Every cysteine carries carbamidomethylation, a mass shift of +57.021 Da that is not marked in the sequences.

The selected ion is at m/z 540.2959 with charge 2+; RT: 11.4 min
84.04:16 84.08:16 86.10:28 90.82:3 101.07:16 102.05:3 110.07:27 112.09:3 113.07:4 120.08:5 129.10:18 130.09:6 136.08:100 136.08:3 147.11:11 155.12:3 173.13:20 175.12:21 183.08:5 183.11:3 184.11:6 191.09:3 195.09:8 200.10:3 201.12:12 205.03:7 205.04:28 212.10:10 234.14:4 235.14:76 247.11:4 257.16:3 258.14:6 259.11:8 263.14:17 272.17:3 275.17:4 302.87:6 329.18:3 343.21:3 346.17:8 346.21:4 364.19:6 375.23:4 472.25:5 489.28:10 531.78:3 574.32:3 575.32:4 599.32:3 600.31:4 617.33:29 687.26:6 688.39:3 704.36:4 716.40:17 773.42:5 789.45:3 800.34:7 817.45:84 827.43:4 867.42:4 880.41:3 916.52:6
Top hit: YVTVQNTVR
Chance of being right: 0.99
Modified residues: none; Monoisotopic mass: 1078.5771 Da; Observed mass: 1078.577 Da; Order not fixed by the main ion series: T7-V8
Annotation: y1 = 175.12, y3 = 375.23, y4 = 489.28, y5 = 617.33, y6 = 716.40, y7 = 817.45, y8 = 916.52, b2 = 263.14, b3 = 364.19, y2-NH3 = 257.16, y4-NH3 = 472.25, y5-H2O = 599.32, y5-NH3 = 600.31, b3-H2O = 346.17, a2 = 235.14, precursor-NH3++ = 531.78, internal-VT-CO = 173.13, internal-VT-H2O = 183.11, internal-VT = 201.12, internal-TVQ = 329.18, immonium Q-NH3 = 84.04, immonium Q = 101.07, immonium R-NH3 = 112.09, immonium Y = 136.08

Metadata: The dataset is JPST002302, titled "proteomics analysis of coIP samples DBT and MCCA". Sample organism: Mus musculus. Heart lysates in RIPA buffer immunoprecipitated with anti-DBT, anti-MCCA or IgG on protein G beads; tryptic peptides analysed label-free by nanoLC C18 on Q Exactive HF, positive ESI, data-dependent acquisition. The sample: genotype: wild type; treatment: anti-MCCA antibody pull-down. Protein cleavage by trypsin. The fragmentation method was HCD.